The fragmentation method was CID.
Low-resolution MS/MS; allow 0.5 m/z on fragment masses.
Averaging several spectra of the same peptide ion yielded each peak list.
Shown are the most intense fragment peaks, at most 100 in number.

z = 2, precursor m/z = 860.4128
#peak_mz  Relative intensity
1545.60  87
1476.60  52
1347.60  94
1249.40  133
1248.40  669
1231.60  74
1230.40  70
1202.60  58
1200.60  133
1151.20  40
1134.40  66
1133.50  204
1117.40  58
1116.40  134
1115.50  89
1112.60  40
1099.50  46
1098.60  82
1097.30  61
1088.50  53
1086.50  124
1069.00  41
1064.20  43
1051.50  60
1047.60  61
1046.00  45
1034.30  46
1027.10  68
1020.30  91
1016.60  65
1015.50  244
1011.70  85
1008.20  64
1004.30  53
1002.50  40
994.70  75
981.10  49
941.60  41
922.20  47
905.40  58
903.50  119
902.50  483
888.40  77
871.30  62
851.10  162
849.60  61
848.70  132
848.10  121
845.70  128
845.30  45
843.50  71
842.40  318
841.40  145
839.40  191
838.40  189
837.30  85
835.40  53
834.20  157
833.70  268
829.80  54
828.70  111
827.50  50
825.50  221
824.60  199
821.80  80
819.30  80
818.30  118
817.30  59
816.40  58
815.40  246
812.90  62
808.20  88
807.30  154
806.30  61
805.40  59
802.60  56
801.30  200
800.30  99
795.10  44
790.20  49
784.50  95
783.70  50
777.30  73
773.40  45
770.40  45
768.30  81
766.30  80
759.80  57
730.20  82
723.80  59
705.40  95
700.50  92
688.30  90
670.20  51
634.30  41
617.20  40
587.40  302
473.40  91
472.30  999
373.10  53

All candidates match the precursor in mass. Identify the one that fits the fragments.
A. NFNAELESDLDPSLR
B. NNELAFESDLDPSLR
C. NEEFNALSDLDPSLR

Answer: C
Series b and y, matched ions: 12 for A, 12 for B and 19 for C.

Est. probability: 99%
Peak labels:
472.30 y4
587.40 y5
700.50 y6
815.40 y7
902.50 y8
1015.50 y9
1086.50 y10
1200.60 y11
1347.60 y12
373.10 b3
634.30 b5
705.40 b6
818.30 b7
905.40 b8
1020.30 b9
1133.50 b10
1248.40 b11
1545.60 b14
617.20 b5-NH3
688.30 b6-NH3
800.30 b7-H2O
801.30 b7-NH3
888.40 b8-NH3
1115.50 b10-H2O
1116.40 b10-NH3
473.40 y4 iso1
816.40 y7 iso1
819.30 b7 iso1
903.50 y8 iso1
1016.60 y9 iso1
1117.40 b10-NH3 iso1
1134.40 b10 iso1
1249.40 b11 iso1